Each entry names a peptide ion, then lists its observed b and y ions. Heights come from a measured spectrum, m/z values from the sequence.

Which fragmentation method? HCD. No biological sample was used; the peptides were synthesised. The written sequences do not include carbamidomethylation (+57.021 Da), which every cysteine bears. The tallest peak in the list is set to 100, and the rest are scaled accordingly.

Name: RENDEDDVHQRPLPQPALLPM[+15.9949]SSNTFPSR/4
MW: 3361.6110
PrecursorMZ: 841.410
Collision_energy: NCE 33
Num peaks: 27
175.119 9 y1
359.204 20 y3
506.272 6 y4
515.221 16 b4
535.585 6 b13+++
555.726 3 b9++
567.936 4 b14+++
570.261 63 y10++
607.320 6 y5
610.622 83 b15+++
626.803 4 y11++
642.973 25 b16+++
666.652 77 b17+++
697.806 8 b11++
704.347 6 b18+++
746.332 5 b12++
759.290 12 b6
802.874 16 b13++
808.395 14 y7
874.317 26 b7
895.427 28 y8
915.430 100 b15++
999.475 52 b17++
1056.017 63 b18++
1112.559 44 b19++
1139.515 97 y10
1252.599 5 y11

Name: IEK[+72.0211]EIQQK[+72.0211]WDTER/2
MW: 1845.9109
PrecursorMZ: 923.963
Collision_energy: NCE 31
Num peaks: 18
175.119 75 y1
243.134 35 b2
304.162 20 y2
405.209 45 y3
443.250 72 b3
520.236 32 y4
572.293 33 b4
638.320 8 y9++
664.348 8 b9++
685.377 7 b5
706.315 60 y5
906.432 100 y6
1034.490 33 y7
1162.549 73 y8
1275.633 45 y9
1327.689 5 b9
1404.675 22 y10
1604.792 9 y11

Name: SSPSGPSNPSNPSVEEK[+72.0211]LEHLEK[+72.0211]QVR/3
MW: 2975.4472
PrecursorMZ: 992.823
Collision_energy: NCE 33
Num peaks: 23
175.119 48 y1
274.187 17 y2
402.246 7 y3
491.277 8 y7++
602.362 15 y4
731.405 25 y5
841.441 16 y12++
844.489 29 y6
981.548 32 y7
983.018 87 y15++
1040.039 11 y16++
1083.556 17 y17++
1110.590 25 y8
1132.082 100 y18++
1189.103 8 y19++
1223.674 15 y9
1232.619 11 y20++
1281.146 7 y21++
1309.656 16 y22++
1423.790 11 y10
1552.833 9 y11
1681.875 12 y12
1965.029 12 y15

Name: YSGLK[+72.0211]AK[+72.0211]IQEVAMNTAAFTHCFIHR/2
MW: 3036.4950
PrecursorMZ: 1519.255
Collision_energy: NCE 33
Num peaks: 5
175.119 9 y1
251.103 6 b2
421.208 6 b4
621.324 5 b5
892.477 100 b7

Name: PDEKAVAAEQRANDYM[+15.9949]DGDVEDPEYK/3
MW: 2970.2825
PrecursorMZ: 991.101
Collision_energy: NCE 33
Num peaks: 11
147.113 28 y1
213.087 4 b2
310.176 81 y2
342.130 21 b3
356.187 14 b7++
439.219 5 y3
470.225 22 b4
536.271 100 y4
796.309 4 y13++
1039.505 7 b10
1313.520 5 y11

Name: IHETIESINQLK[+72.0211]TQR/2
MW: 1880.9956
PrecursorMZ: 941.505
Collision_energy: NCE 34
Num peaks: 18
175.119 43 y1
251.150 100 b2
303.178 6 y2
380.193 57 b3
404.225 12 y3
481.241 28 b4
594.325 9 b5
604.341 14 y4
717.425 6 y5
723.367 6 b6
845.484 9 y6
959.527 40 y7
1072.611 11 y8
1159.643 43 y9
1288.686 55 y10
1401.770 24 y11
1502.817 52 y12
1631.860 54 y13

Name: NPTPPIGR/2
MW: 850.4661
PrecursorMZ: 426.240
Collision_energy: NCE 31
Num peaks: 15
175.119 35 y1
212.103 36 b2
221.642 2 y4++
232.140 18 y2
270.169 38 y5++
313.151 12 b3
320.692 2 y6++
345.224 9 y3
369.219 8 y7++
442.277 35 y4
507.256 1 b5
539.330 100 y5
640.378 17 y6
677.362 1 b7
737.430 1 y7

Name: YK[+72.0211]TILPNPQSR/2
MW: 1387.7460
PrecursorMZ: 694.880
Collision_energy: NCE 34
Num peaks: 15
175.119 8 y1
262.151 2 y2
349.683 2 y6++
364.187 32 b2
390.210 1 y3
465.234 25 b3
487.262 10 y4
578.318 3 b4
601.305 3 y5
691.403 1 b5
698.358 100 y6
811.442 41 y7
924.526 30 y8
1025.574 90 y9
1225.690 2 y10

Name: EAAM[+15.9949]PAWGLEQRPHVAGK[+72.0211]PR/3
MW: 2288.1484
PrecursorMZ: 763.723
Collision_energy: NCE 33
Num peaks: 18
175.119 8 y1
201.087 5 b2
272.124 13 b3
272.172 2 y2
529.309 2 y4
545.317 2 y9++
609.347 9 y10++
673.868 3 y11++
699.415 2 y6
727.348 1 b13++
730.410 4 y12++
758.921 24 y13++
851.960 26 y14++
887.479 10 y15++
933.526 5 y8
936.005 100 y16++
1009.499 4 b18++
1009.523 4 y17++

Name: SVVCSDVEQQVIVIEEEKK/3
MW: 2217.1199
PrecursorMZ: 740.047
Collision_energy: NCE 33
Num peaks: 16
147.113 25 y1
187.108 100 b2
275.208 16 y2
286.176 18 b3
404.250 9 y3
533.293 12 y4
662.336 24 y5
775.420 35 y6
874.488 42 y7
886.967 10 y15++
966.983 19 y16++
987.572 66 y8
1016.517 11 y17++
1086.641 39 y9
1214.699 12 y10
1471.800 18 y12

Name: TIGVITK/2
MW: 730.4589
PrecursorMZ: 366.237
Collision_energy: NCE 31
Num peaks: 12
147.113 7 y1
215.139 20 b2
248.160 29 y2
272.160 3 b3
315.713 3 y6++
361.245 12 y3
371.229 9 b4
460.313 3 y4
484.313 1 b5
517.334 100 y5
585.361 1 b6
630.419 9 y6

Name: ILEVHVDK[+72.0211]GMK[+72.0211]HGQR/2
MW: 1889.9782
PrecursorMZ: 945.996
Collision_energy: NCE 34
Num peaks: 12
175.119 80 y1
227.175 72 b2
356.218 87 b3
360.199 64 y3
497.258 36 y4
592.345 31 b5
697.374 24 y5
885.436 67 y7
1085.552 46 y8
1200.579 100 y9
1299.647 52 y10
1436.706 45 y11

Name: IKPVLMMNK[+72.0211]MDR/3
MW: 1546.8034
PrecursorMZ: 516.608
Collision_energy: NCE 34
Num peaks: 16
175.119 66 y1
242.186 13 b2
290.146 33 y2
311.155 5 y4++
368.176 4 y5++
421.186 73 y3
438.307 12 b4
551.392 10 b5
621.302 51 y4
653.819 3 y10++
682.432 11 b6
735.345 100 y5
866.386 60 y6
997.426 31 y7
1110.510 40 y8
1209.579 9 y9